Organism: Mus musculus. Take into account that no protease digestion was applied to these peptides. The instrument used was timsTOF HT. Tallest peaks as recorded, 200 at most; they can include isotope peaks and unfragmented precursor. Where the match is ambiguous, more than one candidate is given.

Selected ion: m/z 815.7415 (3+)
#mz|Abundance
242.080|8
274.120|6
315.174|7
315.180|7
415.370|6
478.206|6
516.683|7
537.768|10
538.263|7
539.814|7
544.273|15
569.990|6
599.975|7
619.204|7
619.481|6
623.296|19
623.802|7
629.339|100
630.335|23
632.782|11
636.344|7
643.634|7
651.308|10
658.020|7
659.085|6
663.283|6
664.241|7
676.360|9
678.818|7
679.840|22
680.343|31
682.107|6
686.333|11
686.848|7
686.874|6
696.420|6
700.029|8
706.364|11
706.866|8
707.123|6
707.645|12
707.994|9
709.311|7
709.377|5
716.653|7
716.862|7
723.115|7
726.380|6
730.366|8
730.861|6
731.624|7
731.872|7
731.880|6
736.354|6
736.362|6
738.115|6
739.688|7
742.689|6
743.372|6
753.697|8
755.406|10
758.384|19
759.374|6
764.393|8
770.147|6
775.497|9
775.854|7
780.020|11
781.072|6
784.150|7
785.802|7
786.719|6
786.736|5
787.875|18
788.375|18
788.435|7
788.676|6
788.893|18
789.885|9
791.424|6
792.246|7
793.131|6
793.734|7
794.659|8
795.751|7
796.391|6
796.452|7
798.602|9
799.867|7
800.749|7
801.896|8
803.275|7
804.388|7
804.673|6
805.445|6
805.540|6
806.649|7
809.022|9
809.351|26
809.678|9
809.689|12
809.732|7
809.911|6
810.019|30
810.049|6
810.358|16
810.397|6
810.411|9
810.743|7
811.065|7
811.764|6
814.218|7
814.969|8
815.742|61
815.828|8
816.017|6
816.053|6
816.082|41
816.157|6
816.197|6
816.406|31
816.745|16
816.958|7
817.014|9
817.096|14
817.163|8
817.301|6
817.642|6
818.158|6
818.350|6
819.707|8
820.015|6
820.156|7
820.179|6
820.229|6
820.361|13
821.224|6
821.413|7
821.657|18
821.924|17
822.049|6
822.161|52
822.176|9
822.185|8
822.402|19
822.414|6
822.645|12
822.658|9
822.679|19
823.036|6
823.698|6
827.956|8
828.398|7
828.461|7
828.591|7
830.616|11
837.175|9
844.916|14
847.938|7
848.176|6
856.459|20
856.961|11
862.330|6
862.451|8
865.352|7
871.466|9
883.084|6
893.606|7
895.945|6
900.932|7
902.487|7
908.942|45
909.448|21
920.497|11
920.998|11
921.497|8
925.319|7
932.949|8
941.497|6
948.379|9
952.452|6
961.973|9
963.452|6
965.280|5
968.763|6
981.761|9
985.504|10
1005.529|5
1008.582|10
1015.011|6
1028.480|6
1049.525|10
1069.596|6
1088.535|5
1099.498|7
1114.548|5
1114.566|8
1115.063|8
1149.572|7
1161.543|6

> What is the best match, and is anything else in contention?
AFEEEQALRGNLTDLEPNGVRS, 99%

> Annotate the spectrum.
315.174 is y6++, 537.768 is b9++, 544.273 is y10++, 623.296 is b11++, 623.802 is b11++ isotope, 629.339 is y6+, 679.840 is b12++, 680.343 is b12++ isotope, 700.029 is y19+++, 730.366 is b13++, 730.861 is b13++ isotope, 755.406 is y14-H2O++, 758.384 is y7+, 764.393 is y14++, 787.875 is b14++, 788.375 is b14++ isotope, 809.732 is precursor-H2O+++, 815.742 is precursor+++, 847.938 is y16-NH3++, 856.459 is y16++, 856.961 is y16++ isotope, 871.466 is y8+, 908.942 is b16++, 909.448 is b16++ isotope, 920.497 is y17++, 920.998 is y17++ isotope, 921.497 is y17++ 2nd isotope, 1049.525 is y19++